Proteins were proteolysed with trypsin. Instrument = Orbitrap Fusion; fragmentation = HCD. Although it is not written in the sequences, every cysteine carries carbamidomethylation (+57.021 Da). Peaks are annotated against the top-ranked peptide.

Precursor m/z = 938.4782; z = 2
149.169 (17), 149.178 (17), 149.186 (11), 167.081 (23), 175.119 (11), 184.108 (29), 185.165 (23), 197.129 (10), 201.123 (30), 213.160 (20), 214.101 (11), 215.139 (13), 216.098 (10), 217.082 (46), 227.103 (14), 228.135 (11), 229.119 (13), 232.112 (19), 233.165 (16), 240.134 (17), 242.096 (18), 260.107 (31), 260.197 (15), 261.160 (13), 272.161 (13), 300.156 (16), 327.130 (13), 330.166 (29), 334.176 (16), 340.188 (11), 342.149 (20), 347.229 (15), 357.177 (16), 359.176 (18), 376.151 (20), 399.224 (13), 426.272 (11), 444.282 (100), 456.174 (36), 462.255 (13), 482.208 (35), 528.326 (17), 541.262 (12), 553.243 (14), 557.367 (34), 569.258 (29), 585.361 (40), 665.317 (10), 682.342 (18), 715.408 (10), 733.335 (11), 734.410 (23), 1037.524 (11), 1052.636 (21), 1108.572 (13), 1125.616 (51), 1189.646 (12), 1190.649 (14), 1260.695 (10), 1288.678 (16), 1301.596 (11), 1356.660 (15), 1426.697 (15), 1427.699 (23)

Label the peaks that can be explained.
260.197 [y2 +LK] | 347.229 [y3 +S] | 444.282 [y4 +P] | 557.367 [y5 +L] | 1125.616 [y10] | 1288.678 [y11 +Y] | 260.107 [b2 +QM] | 359.176 [b3 +V] | 426.272 [y4-H2O] | 242.096 [b2-H2O] | 342.149 [b3-NH3] | 733.335 [b7-H2O] | 1301.596 [b12-H2O] | 232.112 [a2] | 327.130 [int. PDN] | 357.177 [int. NEI] | 376.151 [int. YPD] | 456.174 [int. PDNE] | 569.258 [int. PDNEI] | 682.342 [int. PDNEIL]

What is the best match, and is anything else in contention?
QMVGTAYPDNEILPSLK (prob. 0.99)

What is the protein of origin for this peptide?
Periplasmic binding protein (hmuT2, D5REC5), residues 42 to 58.

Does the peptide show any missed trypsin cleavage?
No missed sites.

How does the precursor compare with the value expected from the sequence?
Calculated m/z 938.4797 implies an error of -1.6 ppm.

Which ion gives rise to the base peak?
m/z 444.282 is due to y4, that is, the last 4 residues (PSLK), charge 1+.